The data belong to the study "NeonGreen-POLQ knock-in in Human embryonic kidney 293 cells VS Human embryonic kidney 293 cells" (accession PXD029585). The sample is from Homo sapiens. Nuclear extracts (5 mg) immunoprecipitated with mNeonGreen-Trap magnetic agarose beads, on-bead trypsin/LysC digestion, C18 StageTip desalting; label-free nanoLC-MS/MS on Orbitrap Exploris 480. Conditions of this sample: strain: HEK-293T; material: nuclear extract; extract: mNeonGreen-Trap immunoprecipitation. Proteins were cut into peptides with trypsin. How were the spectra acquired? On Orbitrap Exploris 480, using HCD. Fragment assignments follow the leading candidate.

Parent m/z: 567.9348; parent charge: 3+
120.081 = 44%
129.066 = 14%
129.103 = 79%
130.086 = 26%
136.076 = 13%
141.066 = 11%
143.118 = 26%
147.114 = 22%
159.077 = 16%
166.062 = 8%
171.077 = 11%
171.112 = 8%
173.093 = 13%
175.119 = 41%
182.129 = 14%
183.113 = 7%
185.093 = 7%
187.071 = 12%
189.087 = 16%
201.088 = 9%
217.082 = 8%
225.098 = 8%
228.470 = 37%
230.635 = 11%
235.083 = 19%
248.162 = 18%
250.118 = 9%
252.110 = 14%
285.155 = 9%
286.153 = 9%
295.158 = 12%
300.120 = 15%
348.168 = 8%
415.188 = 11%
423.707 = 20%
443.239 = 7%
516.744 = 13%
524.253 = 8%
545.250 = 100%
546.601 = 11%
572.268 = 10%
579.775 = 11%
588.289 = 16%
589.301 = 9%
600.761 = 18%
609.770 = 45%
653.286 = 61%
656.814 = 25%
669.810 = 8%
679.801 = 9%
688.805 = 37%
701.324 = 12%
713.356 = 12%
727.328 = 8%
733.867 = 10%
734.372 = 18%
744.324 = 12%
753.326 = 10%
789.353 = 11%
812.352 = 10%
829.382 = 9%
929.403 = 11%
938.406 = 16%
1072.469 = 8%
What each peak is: {"175.119": "y1 +R", "230.635": "y3²⁺ +RE", "524.253": "y8²⁺", "588.289": "y9²⁺ +Q", "656.814": "y10²⁺ +H", "713.356": "y11²⁺ +L", "286.153": "y2-H2O", "443.239": "y3-NH3", "579.775": "y9-NH3²⁺", "546.601": "precursor-CH4SO³⁺"}
Call: M(+15.99)ELHQLTEEDRER
Posterior probability: 90%
PTMs: oxidation on M1 | Molecular formula: C68H112N22O27S | Calculated monoisotopic mass: 1700.7788 Da | Mass error: +2.2 ppm | Matched intensity: 13% | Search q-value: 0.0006 | Source protein: Nesprin-2 (SYNE2, Q8WXH0) | Precursor neutral mass: 1700.783 Da | Order taken from the database: M1-E2, L6-D10, R11-E12